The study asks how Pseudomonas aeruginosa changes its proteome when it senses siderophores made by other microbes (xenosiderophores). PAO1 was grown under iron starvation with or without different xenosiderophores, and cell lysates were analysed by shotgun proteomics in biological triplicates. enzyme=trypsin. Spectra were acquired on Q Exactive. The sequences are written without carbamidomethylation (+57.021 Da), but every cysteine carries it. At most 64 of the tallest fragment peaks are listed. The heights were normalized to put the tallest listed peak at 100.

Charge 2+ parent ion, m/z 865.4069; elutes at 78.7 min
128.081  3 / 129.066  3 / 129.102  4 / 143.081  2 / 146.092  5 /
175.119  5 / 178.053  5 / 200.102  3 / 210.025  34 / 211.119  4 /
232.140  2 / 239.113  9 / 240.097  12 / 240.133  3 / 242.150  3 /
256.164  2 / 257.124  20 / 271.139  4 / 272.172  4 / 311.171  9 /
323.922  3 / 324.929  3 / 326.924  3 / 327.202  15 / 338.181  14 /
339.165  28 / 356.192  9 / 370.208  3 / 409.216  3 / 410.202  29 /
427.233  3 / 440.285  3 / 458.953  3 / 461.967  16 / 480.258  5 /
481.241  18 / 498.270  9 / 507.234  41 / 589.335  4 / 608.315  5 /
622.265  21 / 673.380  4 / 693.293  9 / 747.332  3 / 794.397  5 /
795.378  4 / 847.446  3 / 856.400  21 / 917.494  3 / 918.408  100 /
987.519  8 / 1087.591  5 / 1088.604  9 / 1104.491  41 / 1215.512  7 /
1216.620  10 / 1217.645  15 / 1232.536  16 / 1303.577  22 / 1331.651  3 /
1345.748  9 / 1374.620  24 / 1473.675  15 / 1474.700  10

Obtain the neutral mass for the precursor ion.
1728.799 Da, obtained as 2 × (m/z − 1.00728).

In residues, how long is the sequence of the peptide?
16 residues in total.

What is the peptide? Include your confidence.
QQVAAQWPQAN(+0.98)GSMGR 99%

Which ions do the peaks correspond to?
int AA at 143.081; y1 at 175.119; int AQ at 200.102; y2 at 232.140; b2-H2O at 239.113; b2-NH3 at 240.097; int VAA at 242.150; b2 at 257.124; int AAQ at 271.139; b3-H2O at 338.181; b3-NH3 at 339.165; b3 at 356.192; int QVAA at 370.208; b4-H2O at 409.216; b4-NH3 at 410.202; b4 at 427.233; b5-H2O at 480.258; b5-NH3 at 481.241; b5 at 498.270; y5 at 507.234; b6-H2O at 608.315; y6 at 622.265; y7 at 693.293; b7-H2O at 794.397; b7-NH3 at 795.378; precursor-H2O^2 at 856.400; y9 at 918.408; y10 at 1104.491; y11-NH3 at 1215.512; y11 at 1232.536; y12 at 1303.577; y13 at 1374.620; y14 at 1473.675

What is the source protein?
Penicillin-binding protein activator (PA4423, Q9HVZ2), residues 526 to 541.

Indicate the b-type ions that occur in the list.
b2, b3, b4 and b5.

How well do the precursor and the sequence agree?
A theoretical m/z of 865.4074 puts the error at -0.6 ppm.

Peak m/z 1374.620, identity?
Assignment for m/z 1374.620: y13, i.e. the last 13 residues (AAQWPQANGSMGR), charge 1+.